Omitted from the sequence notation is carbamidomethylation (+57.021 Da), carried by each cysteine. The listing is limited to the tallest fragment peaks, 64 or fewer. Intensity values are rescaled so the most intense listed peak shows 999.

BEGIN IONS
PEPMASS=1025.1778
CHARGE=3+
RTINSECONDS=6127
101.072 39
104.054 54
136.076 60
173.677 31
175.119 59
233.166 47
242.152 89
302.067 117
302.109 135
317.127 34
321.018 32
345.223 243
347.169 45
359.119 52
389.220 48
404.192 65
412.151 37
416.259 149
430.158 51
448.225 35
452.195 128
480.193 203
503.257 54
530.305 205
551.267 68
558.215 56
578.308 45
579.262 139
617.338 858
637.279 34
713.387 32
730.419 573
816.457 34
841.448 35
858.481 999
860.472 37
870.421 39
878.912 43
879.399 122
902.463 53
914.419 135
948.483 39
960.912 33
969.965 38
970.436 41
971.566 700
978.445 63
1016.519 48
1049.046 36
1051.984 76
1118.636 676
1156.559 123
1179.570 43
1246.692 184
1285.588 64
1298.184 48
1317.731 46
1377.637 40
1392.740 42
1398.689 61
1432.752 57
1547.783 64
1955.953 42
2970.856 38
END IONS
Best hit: AGMGYVGAAHLQELQDDAQFIQISNAGLR (0.99)
PTMs: none; Chemical formula: C133H209N39O43S; Cleavages seen: 19 of 28; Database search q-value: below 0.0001; Organism: Liquorilactobacillus hordei; Measured neutral mass: 3072.512 Da; Stretches of unproven order: A1-G4, G7-Q12, G27-L28
Fragment ions: 175.119: y1; 345.223: y3; 416.259: y4; 530.305: y5; 617.338: y6; 730.419: y7; 858.481: y8; 971.566: y9; 1118.636: y10; 1246.692: y11; 1317.731: y12; 1432.752: y13; 1547.783: y14; 317.127: b4; 480.193: b5; 579.262: b6; 1156.559: b12; 1285.588: b13; 1398.689: b14; 878.912: b17(2+); 914.419: b18(2+); 978.445: b19(2+); 1051.984: b20(2+); 713.387: y7-NH3; 841.448: y8-NH3; 101.072: a2; 452.195: a5; 551.267: a6; 242.152: internal-LQ; 347.169: internal-AQF; 359.119: internal-QDD; 389.220: internal-QFI; 430.158: internal-QDDA; 104.054: immonium M; 136.076: immonium Y

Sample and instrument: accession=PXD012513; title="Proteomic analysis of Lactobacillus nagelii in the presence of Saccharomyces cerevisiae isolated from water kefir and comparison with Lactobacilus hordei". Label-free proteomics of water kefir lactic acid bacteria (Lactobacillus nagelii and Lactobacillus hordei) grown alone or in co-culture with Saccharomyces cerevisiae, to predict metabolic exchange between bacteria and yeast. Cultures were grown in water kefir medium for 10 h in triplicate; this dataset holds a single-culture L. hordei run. Sample conditions: organism: Liquorilactobacillus hordei; strain: TMW 1.1822; material: whole culture cells; treatment: none (single culture); time: 10 hour; medium: water kefir medium. Proteolysis: trypsin. Data were collected with HCD fragmentation on Q Exactive HF.